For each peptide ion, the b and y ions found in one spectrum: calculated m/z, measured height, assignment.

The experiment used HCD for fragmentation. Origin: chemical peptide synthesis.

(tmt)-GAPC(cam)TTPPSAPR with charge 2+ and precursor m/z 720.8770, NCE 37
175.119 [0.14] y1
272.172 [0.27] y2
287.192 [0.53] b1
312.677 [0.01] y6++
343.209 [0.10] y3
358.229 [1.00] b2
430.241 [0.03] y4
455.282 [0.03] b3
527.294 [0.09] y5
542.266 [0.04] y10++
615.312 [0.15] b4
624.346 [0.75] y6
716.360 [0.28] b5
725.394 [0.17] y7
817.408 [0.80] b6
826.442 [0.17] y8
986.472 [0.12] y9
1083.525 [0.99] y10
1098.545 [0.08] b9
1154.562 [0.16] y11
1169.582 [0.13] b10

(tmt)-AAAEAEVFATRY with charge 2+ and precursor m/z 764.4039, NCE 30
182.081 [0.02] y1
301.207 [0.73] b1
338.182 [0.08] y2
372.244 [0.54] b2
439.230 [0.09] y3
443.282 [0.33] b3
510.267 [0.11] y4
572.324 [0.51] b4
643.361 [0.27] b5
657.336 [0.13] y5
673.867 [0.65] b11++
756.404 [0.49] y6
772.404 [1.00] b6
871.472 [0.60] b7
885.446 [0.08] y7
956.484 [0.28] y8
1018.541 [0.17] b8
1085.526 [0.11] y9
1089.578 [0.11] b9
1156.563 [0.18] y10
1190.625 [0.03] b10
1227.600 [0.20] y11

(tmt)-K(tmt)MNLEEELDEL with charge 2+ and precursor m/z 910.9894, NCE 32
261.145 [0.01] y2
376.171 [0.01] y3
537.823 [0.18] b5++
587.428 [0.04] b1
602.344 [0.26] b6++
666.865 [0.77] b7++
718.469 [0.02] b2
723.407 [0.27] b8++
780.921 [1.00] b9++
832.512 [0.02] b3
845.442 [0.46] b10++
945.596 [0.03] b4
1074.638 [0.04] b5
1203.681 [0.05] b6
1332.723 [0.07] b7
1445.807 [0.01] b8
1560.834 [0.02] b9

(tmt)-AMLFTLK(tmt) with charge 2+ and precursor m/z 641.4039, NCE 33
301.207 [0.89] b1
376.276 [0.78] y1
432.248 [0.91] b2
489.360 [0.50] y2
545.332 [0.94] b3
590.407 [0.73] y3
692.400 [0.56] b4
737.476 [1.00] y4
793.448 [0.39] b5
850.560 [0.52] y5
906.532 [0.25] b6
981.600 [0.53] y6

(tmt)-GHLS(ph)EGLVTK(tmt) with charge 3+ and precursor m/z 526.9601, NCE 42
212.629 [0.09] b2++
239.165 [0.01] y2++
269.171 [0.04] b3++
287.192 [0.09] b1
352.670 [0.04] b4++
376.276 [0.54] y1
417.191 [0.01] b5++
424.251 [0.69] b2
445.702 [0.11] b6++
477.323 [1.00] y2
537.335 [0.15] b3
576.392 [0.50] y3
689.476 [0.04] y4
746.497 [0.07] y5

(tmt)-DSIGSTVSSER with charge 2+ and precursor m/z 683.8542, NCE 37
175.119 [1.00] y1
304.162 [0.09] y2
345.197 [0.71] b1
391.194 [0.09] y3
432.229 [0.55] b2
478.226 [0.14] y4
545.313 [0.36] b3
577.294 [0.10] y5
602.335 [0.30] b4
678.342 [0.10] y6
689.367 [0.38] b5
765.374 [0.11] y7
790.414 [0.64] b6
822.395 [0.50] y8
889.483 [0.27] b7
935.479 [0.19] y9
976.515 [0.19] b8
1022.511 [0.92] y10
1063.547 [0.08] b9
1192.589 [0.27] b10

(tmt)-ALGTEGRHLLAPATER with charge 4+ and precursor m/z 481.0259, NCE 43
175.119 [0.51] y1
287.153 [0.25] y5++
301.207 [0.25] b1
304.162 [0.06] y2
405.209 [0.30] y3
414.291 [0.13] b2
450.268 [0.07] b11+++
457.766 [1.00] b7++
471.313 [0.15] b3
476.246 [0.61] y4
504.285 [0.07] y9++
526.296 [0.78] b8++
572.361 [0.08] b4
573.299 [0.64] y5
582.838 [0.34] b9++
639.380 [0.12] b10++
644.336 [0.14] y6
674.899 [0.02] b11++
701.403 [0.09] b5
757.420 [0.04] y7
758.425 [0.07] b6
914.526 [0.05] b7
1007.563 [0.01] y9

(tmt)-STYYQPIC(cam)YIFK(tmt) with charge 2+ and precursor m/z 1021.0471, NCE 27
317.202 [0.17] b1
376.276 [0.37] y1
418.250 [0.18] b2
523.344 [0.40] y2
581.313 [0.31] b3
585.333 [0.03] y7++
636.428 [0.14] y3
649.362 [0.02] y8++
744.377 [0.39] b4
799.492 [0.10] y4
872.435 [1.00] b5
959.522 [0.18] y5
969.488 [0.03] b6
1072.606 [0.04] y6
1082.572 [0.12] b7
1169.659 [0.65] y7
1242.603 [0.04] b8
1297.718 [0.13] y8
1405.666 [0.05] b9
1460.781 [0.07] y9
1518.750 [0.07] b10
1623.844 [0.03] y10
1665.818 [0.04] b11
1724.892 [0.02] y11

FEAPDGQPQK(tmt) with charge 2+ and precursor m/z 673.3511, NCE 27
277.118 [0.18] b2
348.155 [0.09] b3
376.276 [0.09] y1
499.777 [0.73] y7++
504.334 [0.03] y2
535.296 [0.39] y8++
560.235 [0.01] b5
601.387 [1.00] y3
617.257 [0.01] b6
729.446 [0.02] y4
745.315 [0.14] b7
786.467 [0.05] y5
901.494 [0.03] y6
998.547 [0.12] y7
1069.584 [0.02] y8